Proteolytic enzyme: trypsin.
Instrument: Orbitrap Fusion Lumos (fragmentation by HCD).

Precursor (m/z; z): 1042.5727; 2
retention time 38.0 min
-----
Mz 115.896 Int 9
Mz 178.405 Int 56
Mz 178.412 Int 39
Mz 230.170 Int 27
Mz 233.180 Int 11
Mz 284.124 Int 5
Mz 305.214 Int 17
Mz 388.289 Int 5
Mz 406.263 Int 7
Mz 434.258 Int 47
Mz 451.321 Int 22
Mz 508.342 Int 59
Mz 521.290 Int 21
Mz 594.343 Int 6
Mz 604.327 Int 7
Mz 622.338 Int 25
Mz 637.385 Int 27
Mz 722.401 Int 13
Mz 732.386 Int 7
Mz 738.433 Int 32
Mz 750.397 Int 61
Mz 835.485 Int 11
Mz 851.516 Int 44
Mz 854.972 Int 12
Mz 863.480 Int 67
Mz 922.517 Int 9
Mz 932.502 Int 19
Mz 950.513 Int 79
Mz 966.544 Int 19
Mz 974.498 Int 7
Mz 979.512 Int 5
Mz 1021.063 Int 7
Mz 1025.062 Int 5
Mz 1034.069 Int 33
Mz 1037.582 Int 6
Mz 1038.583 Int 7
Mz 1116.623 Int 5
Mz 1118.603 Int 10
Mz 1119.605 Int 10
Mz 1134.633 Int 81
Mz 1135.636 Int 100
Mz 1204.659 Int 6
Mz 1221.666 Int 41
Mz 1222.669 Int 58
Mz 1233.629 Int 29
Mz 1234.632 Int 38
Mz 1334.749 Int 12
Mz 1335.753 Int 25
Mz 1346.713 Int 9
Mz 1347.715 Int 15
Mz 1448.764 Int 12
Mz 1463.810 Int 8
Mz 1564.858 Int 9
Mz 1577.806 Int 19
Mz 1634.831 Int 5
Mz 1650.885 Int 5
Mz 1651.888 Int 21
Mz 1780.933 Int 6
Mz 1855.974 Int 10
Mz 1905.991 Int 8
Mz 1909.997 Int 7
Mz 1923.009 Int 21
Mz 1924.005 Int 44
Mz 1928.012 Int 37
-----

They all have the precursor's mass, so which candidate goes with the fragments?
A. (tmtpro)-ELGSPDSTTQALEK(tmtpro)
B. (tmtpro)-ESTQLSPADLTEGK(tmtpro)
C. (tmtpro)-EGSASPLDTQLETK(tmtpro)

Candidate B, (tmtpro)-ESTQLSPADLTEGK(tmtpro). Count the b and y ions that match: 3 for A, 20 for B and 3 for C.

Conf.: secure
Marked peaks: y8 isotope (1135.64), y8 (1134.63), b6 (950.51), b5 (863.48), b4 (750.40), y2 (508.34), y9 isotope (1222.67), b1 (434.26), y5 (851.52), y9 (1221.67), b9 isotope (1234.63), parent-NH3++ (1034.07), y4 (738.43), b9 (1233.63), y3 (637.39), b3 (622.34), y1 (451.32), b2 (521.29), y6 (966.54), b6-H2O (932.50), tag ion (305.21), b10 isotope (1347.72), a4 (722.40), y10 (1334.75), a5 (835.49), b8 isotope (1119.61), b8 (1118.60), b10 (1346.71), a6 (922.52), a1 (406.26), b3-H2O (604.33), b4-H2O (732.39), y7 isotope (1038.58), y7 (1037.58), a3 (594.34), internal PAD (284.12), y8-H2O (1116.62), y13 (1650.89)